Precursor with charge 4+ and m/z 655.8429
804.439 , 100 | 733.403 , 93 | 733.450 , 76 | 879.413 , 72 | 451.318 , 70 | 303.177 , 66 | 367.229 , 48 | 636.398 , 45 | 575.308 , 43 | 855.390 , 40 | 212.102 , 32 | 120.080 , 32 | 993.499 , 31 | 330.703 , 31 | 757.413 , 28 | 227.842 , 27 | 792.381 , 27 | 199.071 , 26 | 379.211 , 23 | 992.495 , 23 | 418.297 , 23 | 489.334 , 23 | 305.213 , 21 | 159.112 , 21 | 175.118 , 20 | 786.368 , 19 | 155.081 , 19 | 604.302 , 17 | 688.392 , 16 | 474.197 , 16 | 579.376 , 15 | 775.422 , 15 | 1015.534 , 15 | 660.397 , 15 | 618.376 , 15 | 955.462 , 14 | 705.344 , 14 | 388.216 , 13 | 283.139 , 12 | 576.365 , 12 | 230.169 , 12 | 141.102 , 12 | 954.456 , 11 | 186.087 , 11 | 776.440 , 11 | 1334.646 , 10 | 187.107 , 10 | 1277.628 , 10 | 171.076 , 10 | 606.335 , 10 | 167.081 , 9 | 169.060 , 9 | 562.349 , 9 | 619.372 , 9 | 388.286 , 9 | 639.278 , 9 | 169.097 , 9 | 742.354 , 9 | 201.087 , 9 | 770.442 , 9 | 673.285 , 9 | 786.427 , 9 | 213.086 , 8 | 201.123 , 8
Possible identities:
1. [TMTpro]-LAEDAPNFDGPAAEGQPGQK[TMTpro] (99%)
Modified residues: a TMTpro tag on the N-terminus and a TMTpro tag on K20 | Backbone bonds with an ion: 12 of 19 | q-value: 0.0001 | Observed mass: 2619.342 Da | Stretches of unproven order: P6-N7, F8-D9, P11-Q16
Fragment annotation:
| m/z | ion |
|---|---|
| 120.080 | imm F |
| 141.102 | AP-28 internal |
| 155.081 | GP internal |
| 169.097 | AP internal |
| 186.087 | GQ internal |
| 201.087 | AE internal |
| 212.102 | PN internal |
| 283.139 | APN internal |
| 305.213 | tag ion |
| 367.229 | y(4)^2 |
| 418.297 | b(1) |
| 451.318 | y(1) |
| 474.197 | PNFD internal |
| 489.334 | b(2) |
| 562.349 | y(2)-17 |
| 579.376 | y(2) |
| 618.376 | b(3) |
| 619.372 | y(3)-17 |
| 636.398 | y(3) |
| 733.403 | b(4) |
| 733.450 | y(4) |
| 776.440 | a(5) |
| 786.427 | b(5)-18 |
| 804.439 | b(5) |
| 1015.534 | b(7) |
| 1277.628 | b(9) |
| 1334.646 | b(10) |

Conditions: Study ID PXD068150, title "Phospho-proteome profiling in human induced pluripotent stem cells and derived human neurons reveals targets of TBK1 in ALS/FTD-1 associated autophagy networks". Organism of origin: Homo sapiens. Sample conditions: method: TMTpro 18-plex, Orbitrap HCD MS2. Protease used: trypsin. Frag. method: HCD.